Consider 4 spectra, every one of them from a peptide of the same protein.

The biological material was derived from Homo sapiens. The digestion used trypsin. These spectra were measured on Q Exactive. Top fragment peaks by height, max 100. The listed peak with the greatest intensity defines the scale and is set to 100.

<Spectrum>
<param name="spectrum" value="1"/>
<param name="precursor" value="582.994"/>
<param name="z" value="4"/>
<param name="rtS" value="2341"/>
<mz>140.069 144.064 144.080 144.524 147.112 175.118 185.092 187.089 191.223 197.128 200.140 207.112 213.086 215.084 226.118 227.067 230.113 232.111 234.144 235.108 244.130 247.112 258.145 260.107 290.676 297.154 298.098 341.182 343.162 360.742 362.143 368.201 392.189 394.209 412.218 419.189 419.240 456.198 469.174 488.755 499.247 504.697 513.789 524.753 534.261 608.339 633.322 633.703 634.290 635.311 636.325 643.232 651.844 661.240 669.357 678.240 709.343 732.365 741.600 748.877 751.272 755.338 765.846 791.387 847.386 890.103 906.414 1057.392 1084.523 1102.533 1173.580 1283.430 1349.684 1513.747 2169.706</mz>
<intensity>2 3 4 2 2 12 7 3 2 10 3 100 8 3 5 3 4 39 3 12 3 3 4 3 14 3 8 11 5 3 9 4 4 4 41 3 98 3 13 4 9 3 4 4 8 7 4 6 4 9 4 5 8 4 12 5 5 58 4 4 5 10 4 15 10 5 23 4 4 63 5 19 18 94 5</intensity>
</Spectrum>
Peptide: C(cam)VC(cam)HGHADAC(cam)DAKDPTDPFR, 99%
Peak identities:
175.118 → y1
419.240 → y3
534.261 → y4
635.311 → y5
732.365 → y6
847.386 → y7
260.107 → b2
751.272 → b6
469.174 → b8 2+
504.697 → b9 2+
1283.430 → b11
232.111 → a2
341.182 → internal-KDP
412.218 → internal-AKDP

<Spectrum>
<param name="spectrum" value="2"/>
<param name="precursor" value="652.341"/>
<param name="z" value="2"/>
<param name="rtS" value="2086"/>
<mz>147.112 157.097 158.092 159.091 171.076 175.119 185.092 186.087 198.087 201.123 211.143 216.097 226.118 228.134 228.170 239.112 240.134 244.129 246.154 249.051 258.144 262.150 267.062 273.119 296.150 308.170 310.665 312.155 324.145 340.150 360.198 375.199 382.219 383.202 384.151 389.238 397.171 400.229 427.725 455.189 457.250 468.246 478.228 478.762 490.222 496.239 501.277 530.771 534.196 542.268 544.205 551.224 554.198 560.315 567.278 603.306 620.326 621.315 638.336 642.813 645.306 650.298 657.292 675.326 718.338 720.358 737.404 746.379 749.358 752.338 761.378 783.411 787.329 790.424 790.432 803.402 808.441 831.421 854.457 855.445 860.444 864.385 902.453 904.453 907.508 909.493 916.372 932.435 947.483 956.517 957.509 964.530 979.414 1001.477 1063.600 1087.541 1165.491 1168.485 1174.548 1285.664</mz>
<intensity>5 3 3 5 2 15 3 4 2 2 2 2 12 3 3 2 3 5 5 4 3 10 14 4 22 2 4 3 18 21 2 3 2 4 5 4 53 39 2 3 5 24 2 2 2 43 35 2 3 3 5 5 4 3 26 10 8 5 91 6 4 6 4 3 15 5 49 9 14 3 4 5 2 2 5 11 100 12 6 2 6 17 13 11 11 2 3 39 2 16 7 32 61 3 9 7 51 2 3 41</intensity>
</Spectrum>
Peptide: (pyro)-QEVGVAVHTPQR, 99%
Peak identities:
175.119 → y1
400.229 → y3
501.277 → y4
638.336 → y5
737.404 → y6
808.441 → y7
907.508 → y8
964.530 → y9
1063.600 → y10
340.150 → b3
397.171 → b4
496.239 → b5
567.278 → b6
803.402 → b8
904.453 → b9
158.092 → y1-NH3
382.219 → y3-H2O
383.202 → y3-NH3
620.326 → y5-H2O
621.315 → y5-NH3
360.198 → y6-H2O 2+
790.432 → y7-H2O
478.228 → b5-H2O
312.155 → a3
468.246 → a5
157.097 → internal-VG
226.118 → internal-PQ
228.134 → internal-GVA
239.112 → internal-HT
308.170 → internal-AVH
Probably co-isolated: HWDDVVC(cam)ESR/2 at m/z 651.78, with y2 262.150, b2 324.145, y4 551.224, b4 554.198, y6 749.358, b6 752.338, y7 864.385, y8 979.414, y9 1165.491

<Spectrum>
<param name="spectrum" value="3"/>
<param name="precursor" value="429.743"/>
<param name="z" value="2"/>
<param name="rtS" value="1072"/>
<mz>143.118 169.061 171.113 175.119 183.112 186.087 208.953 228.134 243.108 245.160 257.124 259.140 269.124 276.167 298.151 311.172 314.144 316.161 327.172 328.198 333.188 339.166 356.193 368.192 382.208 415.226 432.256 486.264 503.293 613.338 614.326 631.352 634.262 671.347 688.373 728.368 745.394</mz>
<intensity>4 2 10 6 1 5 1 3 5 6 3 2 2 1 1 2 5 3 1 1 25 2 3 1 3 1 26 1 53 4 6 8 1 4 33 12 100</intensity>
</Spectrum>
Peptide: LGGQAVGTR, 99%
Peak identities:
175.119 → y1
276.167 → y2
333.188 → y3
432.256 → y4
503.293 → y5
631.352 → y6
688.373 → y7
745.394 → y8
171.113 → b2
228.134 → b3
356.193 → b4
259.140 → y2-NH3
316.161 → y3-NH3
415.226 → y4-NH3
486.264 → y5-NH3
613.338 → y6-H2O
614.326 → y6-NH3
671.347 → y7-NH3
728.368 → y8-NH3
339.166 → b4-NH3
143.118 → a2
328.198 → a4
186.087 → internal-GQ
243.108 → internal-GGQ
257.124 → internal-GQA
314.144 → internal-GGQA

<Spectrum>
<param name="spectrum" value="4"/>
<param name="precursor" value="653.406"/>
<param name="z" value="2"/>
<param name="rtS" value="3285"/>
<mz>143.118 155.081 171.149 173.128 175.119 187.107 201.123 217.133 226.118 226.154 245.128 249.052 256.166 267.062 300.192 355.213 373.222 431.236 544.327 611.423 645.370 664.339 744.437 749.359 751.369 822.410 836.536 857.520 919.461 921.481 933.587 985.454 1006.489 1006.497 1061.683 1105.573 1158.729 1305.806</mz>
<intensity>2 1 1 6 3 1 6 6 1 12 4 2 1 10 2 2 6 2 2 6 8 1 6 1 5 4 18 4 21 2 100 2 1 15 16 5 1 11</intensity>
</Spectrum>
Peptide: FPKPPQPIILR, 99%
Peak identities:
175.119 → y1
611.423 → y5
836.536 → y7
933.587 → y8
1061.683 → y9
1158.729 → y10
245.128 → b2
373.222 → b3
355.213 → b3-H2O
217.133 → a2
1305.806 → prec
226.118 → internal-PQ
226.154 → internal-PK
Probably co-isolated: VVGSSGTQEASVLVTIQQR/3 at m/z 653.69, with b3 256.166, y3 431.236, y5 645.370, y6 744.437, y7 857.520

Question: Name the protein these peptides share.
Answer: Laminin subunit alpha-5 (LAMA5, O15230).